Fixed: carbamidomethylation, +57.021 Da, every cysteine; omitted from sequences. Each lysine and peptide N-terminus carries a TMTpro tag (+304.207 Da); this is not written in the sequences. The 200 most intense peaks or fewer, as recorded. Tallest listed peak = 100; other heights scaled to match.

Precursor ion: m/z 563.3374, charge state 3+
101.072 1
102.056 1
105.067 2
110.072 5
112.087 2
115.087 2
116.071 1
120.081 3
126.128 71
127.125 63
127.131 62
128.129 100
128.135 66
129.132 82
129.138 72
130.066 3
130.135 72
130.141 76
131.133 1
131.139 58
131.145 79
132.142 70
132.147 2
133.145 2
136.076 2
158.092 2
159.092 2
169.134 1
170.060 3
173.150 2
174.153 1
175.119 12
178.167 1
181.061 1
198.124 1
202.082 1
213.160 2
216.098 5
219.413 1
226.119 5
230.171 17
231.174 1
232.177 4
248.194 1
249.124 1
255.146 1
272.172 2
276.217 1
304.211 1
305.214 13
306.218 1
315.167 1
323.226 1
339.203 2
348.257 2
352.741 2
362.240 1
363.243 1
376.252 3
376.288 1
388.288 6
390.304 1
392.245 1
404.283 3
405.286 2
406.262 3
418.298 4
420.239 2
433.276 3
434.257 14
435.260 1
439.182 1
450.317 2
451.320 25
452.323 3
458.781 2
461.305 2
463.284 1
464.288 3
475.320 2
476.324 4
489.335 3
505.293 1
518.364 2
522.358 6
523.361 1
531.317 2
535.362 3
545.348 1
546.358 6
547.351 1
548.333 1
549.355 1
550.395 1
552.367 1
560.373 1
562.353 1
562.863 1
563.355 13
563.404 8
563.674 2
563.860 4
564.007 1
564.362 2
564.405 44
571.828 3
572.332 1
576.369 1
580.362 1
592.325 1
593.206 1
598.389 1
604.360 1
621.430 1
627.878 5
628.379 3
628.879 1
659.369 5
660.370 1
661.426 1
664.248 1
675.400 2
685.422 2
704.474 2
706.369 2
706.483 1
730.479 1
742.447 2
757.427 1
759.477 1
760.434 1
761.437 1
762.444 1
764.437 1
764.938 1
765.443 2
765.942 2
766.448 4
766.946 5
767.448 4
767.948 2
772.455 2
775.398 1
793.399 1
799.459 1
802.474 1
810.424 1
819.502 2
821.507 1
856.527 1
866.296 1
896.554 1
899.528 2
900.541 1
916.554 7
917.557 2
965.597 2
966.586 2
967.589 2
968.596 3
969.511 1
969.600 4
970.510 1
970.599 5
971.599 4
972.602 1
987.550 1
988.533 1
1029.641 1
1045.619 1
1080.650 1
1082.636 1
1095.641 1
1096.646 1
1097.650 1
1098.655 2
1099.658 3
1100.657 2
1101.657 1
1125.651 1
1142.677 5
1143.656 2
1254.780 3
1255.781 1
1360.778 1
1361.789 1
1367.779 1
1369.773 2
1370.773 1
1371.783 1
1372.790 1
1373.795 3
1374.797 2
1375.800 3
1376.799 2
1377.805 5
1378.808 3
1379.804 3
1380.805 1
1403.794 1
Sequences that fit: {"EPQLPPKDR": "confident"}
PTMs: only the fixed ones
Elemental formula: C63[13C]14H128N16[15N]4O21
Calculated mass: 1686.9914 Da
Error: -0.6 ppm
Cleavages seen: 5 of 8
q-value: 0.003
Measured neutral mass: 1686.990 Da
Order not fixed by the main ion series: P2-Q3, P6-D8
Ion assignments: imm Q = 101.07 | imm E = 102.06 | imm R-NH3 = 112.09 | reporter ion = 126.13 | reporter ion = 127.13 | reporter ion = 127.13 | reporter ion = 128.13 | reporter ion = 128.14 | reporter ion = 129.13 | reporter ion = 129.14 | reporter ion = 130.14 | reporter ion = 130.14 | reporter ion = 131.13 | reporter ion = 131.14 | reporter ion = 131.15 | reporter ion = 132.14 | reporter ion = 132.15 | reporter ion = 133.15 | y(1)-NH3+ = 158.09 | y(1)+ = 175.12 | tag ion = 305.21 | tag ion isotope = 306.22 | a(1)+ = 406.26 | b(1)+ = 434.26 | b(1)+ isotope = 435.26 | y(5)++ = 458.78 | y(8)++ = 627.88 | y(8)++ isotope = 628.38 | y(8)++ 2nd isotope = 628.88 | b(3)+ = 659.37 | b(3)+ isotope = 660.37 | b(4)+ = 772.46 | y(4)-NH3+ = 802.47 | y(4)+ = 819.50 | y(5)-NH3+ = 899.53 | y(5)+ = 916.55 | y(5)+ isotope = 917.56 | y(6)+ = 1029.64

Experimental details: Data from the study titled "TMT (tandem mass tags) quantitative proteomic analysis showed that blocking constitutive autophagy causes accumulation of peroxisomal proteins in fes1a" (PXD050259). Sample: Arabidopsis thaliana. Recorded for this sample: material: seedlings; medium: MS solid medium. Protease: trypsin. MS instrument: Q Exactive HF | fragmentation: HCD.